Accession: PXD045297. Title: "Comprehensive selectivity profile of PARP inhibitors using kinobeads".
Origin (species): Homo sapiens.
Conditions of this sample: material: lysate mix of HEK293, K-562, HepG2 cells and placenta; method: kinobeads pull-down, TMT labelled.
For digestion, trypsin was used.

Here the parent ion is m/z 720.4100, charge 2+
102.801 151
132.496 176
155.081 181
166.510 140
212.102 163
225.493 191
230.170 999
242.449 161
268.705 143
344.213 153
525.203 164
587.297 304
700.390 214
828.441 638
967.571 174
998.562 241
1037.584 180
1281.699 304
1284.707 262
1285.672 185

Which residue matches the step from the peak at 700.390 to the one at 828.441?
Between the peaks lies a gap of 128.051, matching glutamine (Q), for which the residue mass is 128.059.

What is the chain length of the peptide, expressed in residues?
A total of 11 residues.

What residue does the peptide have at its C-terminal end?
Arginine, i.e. R.

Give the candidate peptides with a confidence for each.
(tmt)-NENLQLGPLGR - 99%

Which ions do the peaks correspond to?
230.170 (whole tag), 344.213 (b1), 587.297 (b3), 700.390 (b4), 828.441 (b5), 967.571 (y9), 998.562 (b7)